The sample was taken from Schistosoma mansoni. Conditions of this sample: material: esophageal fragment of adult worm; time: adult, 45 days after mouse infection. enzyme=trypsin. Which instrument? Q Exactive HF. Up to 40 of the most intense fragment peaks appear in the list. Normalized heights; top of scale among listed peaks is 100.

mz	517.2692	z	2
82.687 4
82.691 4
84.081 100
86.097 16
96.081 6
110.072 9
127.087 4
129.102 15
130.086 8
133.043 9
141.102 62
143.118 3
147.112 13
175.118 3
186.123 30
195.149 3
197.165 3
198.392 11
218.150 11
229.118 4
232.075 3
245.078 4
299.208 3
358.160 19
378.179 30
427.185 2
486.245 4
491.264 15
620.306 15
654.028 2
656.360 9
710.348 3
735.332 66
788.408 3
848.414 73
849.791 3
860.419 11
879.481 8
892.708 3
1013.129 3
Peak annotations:
y1 +K: 147.11
y2 +A: 218.15
y3 +C[+57.0215]: 378.18
y4 +I: 491.26
y5 +E: 620.31
y6 +D: 735.33
y7 +L: 848.41
b1 +[+57.0215]-K: 186.12
b2 +L: 299.21
b5 +DEI: 656.36
y1-H2O: 129.10
y1-NH3: 130.09
LD internal: 229.12
C[+57.0215]A internal: 232.08
DE internal: 245.08
LDE internal: 358.16
imm(K-NH3): 84.08
imm(L/I): 86.10
imm(C(cam)): 133.04
Best match: [+57.0215]-KLDEIC[+57.0215]AK
Posterior probability: 0.90
Other contenders: nothing close
Monoisotopic mass: 1032.5274 Da
Precursor mass error: -3.4 ppm
Bonds covered: 7 of 7
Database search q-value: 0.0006
Observed mass: 1032.524 Da
Order taken from the database: none